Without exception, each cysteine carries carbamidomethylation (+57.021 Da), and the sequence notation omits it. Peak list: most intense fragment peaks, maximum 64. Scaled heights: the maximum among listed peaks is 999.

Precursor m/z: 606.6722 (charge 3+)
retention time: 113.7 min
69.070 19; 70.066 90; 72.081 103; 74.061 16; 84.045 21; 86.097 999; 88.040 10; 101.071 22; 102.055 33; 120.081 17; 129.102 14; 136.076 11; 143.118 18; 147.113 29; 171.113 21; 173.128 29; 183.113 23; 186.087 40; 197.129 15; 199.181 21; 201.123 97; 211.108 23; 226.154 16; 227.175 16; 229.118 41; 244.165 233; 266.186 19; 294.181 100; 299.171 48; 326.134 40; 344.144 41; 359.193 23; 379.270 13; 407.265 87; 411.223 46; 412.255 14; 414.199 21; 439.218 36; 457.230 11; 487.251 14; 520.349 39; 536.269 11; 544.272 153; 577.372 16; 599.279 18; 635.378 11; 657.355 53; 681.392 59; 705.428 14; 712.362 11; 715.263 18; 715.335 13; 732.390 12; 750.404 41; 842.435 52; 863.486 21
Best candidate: EVDLPPVIIGQIGQDPK
How sure: almost certain
Calculated monoisotopic mass: 1816.9935 Da
Precursor error: +0.7 ppm
Cleavages seen: 12 of 16
Source protein: Glutamate carboxypeptidase (CNAG_00176, J9VDE9)
Protein's organism: Cryptococcus neoformans
Residues the ladder does not order: E1-V2, P5-V7, G10-Q11
Peak assignments: 70.066: Imm-P, 72.081: Imm-V, 74.061: y1++, 84.045: Imm-E-H2O, 86.097: Imm-L/I, 88.040: Imm-D, 101.071: Imm-Q, 102.055: a1, 129.102: y1-H2O, 143.118: int IG-CO, 147.113: y1, 171.113: int IG, 186.087: int GQ, 197.129: int PV, 199.181: int II-CO, 201.123: a2, 211.108: b2-H2O, 226.154: y2-H2O, 227.175: int II, 229.118: b2, 244.165: y2, 294.181: int PPV, 299.171: int IGQ, 326.134: b3-H2O, 344.144: b3, 359.193: y3, 407.265: int LPPV, 412.255: int IIGQ, 414.199: int IGQD, 439.218: b4-H2O, 457.230: b4, 487.251: y4, 520.349: int PPVII, 536.269: b5-H2O, 544.272: y5, 577.372: int PPVIIG, 657.355: y6, 681.392: y13++, 732.390: b7-H2O, 750.404: b7, 842.435: y8, 863.486: b8

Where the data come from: Sample source (organism): Cryptococcus neoformans VNI. Experimental condition: strain: clinical isolate 2807 (VNI); material: cytoplasmic protein extract of yeast cells; medium: minimal medium. Proteins were subjected to digestion with trypsin. Spectra were acquired on Q Exactive HF.